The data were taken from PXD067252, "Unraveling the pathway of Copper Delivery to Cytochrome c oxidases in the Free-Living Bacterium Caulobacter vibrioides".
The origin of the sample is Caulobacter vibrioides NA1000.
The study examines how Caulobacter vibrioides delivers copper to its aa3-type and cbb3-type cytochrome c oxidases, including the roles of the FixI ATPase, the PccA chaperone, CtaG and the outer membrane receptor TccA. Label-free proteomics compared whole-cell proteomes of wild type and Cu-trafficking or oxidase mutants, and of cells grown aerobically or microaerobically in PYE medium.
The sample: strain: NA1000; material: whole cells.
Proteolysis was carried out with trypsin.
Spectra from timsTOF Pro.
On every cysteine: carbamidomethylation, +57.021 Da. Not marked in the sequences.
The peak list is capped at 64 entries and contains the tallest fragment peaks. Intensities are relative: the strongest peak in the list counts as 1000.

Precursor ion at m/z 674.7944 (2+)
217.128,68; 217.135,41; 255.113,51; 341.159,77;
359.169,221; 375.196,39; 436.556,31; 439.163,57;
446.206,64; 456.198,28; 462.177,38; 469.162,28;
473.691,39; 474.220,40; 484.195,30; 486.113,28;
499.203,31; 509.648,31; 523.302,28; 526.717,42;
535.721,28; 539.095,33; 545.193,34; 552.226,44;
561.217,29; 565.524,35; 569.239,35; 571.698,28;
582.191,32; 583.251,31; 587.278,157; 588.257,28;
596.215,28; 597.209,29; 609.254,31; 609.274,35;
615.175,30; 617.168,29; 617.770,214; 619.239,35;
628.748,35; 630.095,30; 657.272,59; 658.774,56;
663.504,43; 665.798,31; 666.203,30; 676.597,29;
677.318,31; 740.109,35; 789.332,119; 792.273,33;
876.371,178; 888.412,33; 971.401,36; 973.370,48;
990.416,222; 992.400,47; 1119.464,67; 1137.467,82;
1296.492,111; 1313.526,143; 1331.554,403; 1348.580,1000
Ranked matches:
1) NPFNSDSPDEAR (prob. 99%)
Chemical formula: C55H81N17O23 | Calculated mass: 1347.5691 Da | Mass error: +3.8 ppm | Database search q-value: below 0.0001 | Taxon: Caulobacter vibrioides | Neutral mass: 1347.574 Da | Order not fixed by the main ion series: D6-S7, P8-D9, E10-R12
Peak assignments: 375.196 -> y3; 587.278 -> y5; 789.332 -> y7; 876.371 -> y8; 990.416 -> y9; 1137.467 -> y10; 569.239 -> y10++; 617.770 -> y11++; 359.169 -> b3; 973.370 -> y9-NH3; 1119.464 -> y10-H2O; 609.254 -> y11-NH3++; 341.159 -> b3-H2O; 657.272 -> b6-H2O; 665.798 -> precursor-H2O++